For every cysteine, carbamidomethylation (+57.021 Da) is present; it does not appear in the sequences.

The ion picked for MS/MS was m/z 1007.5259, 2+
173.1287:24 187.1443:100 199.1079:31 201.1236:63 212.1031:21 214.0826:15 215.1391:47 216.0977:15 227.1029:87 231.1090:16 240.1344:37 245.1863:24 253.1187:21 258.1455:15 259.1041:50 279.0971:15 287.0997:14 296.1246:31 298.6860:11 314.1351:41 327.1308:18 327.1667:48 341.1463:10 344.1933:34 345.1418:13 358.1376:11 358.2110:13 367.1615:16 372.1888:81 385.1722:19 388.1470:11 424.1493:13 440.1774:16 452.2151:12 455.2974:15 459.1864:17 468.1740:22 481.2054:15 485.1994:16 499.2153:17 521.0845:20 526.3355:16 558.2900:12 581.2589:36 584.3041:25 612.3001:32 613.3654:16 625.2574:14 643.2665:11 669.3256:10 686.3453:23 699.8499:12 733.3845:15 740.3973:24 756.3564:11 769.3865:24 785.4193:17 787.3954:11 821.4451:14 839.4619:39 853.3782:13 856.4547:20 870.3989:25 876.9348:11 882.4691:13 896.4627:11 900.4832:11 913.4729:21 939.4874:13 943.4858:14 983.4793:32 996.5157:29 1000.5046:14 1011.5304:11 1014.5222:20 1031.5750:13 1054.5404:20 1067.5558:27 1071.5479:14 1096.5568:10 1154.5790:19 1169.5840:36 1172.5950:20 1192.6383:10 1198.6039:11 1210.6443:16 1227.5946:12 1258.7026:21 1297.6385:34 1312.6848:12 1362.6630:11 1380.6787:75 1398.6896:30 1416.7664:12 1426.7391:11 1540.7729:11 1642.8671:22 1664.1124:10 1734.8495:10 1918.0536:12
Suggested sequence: ISGNPESAGGIKVTNDGATIL 99%
Calculated mass: 2013.0378 Da; Precursor mass error: -0.3 ppm; Intensity explained: 34%; Cleavages seen: 10 of 20; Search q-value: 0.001; Protein: T-complex protein 1 subunit beta (cct-2, P47207); Protein positions: 48-68; Measured neutral mass: 2013.037 Da; Stretches of unproven order: I1-S2, P5-E6, S7-A8, K12-V13, T14-D16, G17-T19
Assignments:
- 173.13: a(2)
- 201.12: b(2)
- 216.10: internal-SAG
- 240.13: b(3)-H2O
- 245.19: y(2)
- 258.15: b(3)
- 259.10: internal-SGN
- 287.10: internal-NDG
- 296.12: internal-PES-H2O
- 314.14: internal-PES
- 341.15: internal-NPE
- 344.19: a(4)
- 345.14: internal-ESAG
- 358.14: internal-NDGA
- 372.19: b(4)
- 385.17: internal-PESA
- 388.15: internal-TNDG
- 452.22: b(5)-NH3
- 499.22: internal-PESAGG
- 581.26: b(6)-NH3
- 756.36: b(8)
- 853.38: b(10)-NH3
- 870.40: b(10)
- 983.48: b(11)
- 1031.58: y(10)
- 1192.64: b(13)-H2O
- 1210.64: b(13)
- 1258.70: y(13)
- 1416.77: y(15)
- 1540.77: b(16)
- 1642.87: y(17)

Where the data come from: This one is from Caenorhabditis elegans. Sample conditions: strain: syp-4::ha(ie29); gfp::cosa-1(meIs8); genotype: HA-tagged SYP-4, GFP-tagged COSA-1; material: meiotic nuclei from germline; time: young adult (48 hours after L1); medium: peptone-enriched nematode growth medium with E. coli OP50; treatment: bait: anti-HA antibody (SYP-4::HA); extract: anti-HA immunoprecipitation, in-gel digestion. The peptides come from proteins digested with chymotrypsin.